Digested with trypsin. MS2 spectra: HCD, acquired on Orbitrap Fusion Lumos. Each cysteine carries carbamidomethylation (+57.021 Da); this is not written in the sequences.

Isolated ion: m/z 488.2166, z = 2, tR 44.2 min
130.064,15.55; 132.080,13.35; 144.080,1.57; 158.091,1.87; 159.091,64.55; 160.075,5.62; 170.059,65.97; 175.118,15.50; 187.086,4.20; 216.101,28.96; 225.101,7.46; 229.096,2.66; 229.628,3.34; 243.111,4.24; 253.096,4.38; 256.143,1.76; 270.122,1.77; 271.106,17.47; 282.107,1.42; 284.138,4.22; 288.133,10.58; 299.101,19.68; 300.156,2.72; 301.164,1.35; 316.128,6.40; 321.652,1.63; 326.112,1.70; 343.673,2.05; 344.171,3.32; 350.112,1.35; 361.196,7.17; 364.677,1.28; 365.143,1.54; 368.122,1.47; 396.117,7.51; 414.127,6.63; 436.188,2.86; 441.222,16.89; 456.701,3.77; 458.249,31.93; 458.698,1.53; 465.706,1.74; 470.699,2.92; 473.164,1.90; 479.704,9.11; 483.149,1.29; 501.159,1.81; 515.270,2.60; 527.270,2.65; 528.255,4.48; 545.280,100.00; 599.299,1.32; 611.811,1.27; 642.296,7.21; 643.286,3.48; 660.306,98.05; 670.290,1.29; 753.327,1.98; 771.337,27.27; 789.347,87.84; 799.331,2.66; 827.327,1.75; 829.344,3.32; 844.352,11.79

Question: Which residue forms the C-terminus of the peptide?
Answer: R = arginine.

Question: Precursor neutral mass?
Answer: From (m/z − 1.00728) × 2 we get 974.419 Da.

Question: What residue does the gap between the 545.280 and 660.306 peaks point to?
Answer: Here the gap is 115.026, a match for aspartate (D) with its residue mass of 115.027.

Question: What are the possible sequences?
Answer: WEDSPWR
Assignment confidence: 0.99

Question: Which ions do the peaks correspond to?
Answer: 175.118 y1 +R; 361.196 y2 +W; 458.249 y3 +P; 545.280 y4 +S; 660.306 y5 +D; 789.347 y6 +E; 316.128 b2 +WE; 158.091 y1-17; 344.171 y2-17; 441.222 y3-17; 527.270 y4-18; 528.255 y4-17; 642.296 y5-18; 643.286 y5-17; 321.652 y5-18^2; 771.337 y6-18; 288.133 a2; 479.704 p-17^2; 256.143 internal-PW-28; 284.138 internal-PW; 159.091 immonium W

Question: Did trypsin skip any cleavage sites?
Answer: No site was missed.

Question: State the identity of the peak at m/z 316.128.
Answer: The peak at m/z 316.128 comes from b2, that is, the first 2 residues (WE), charge 1+.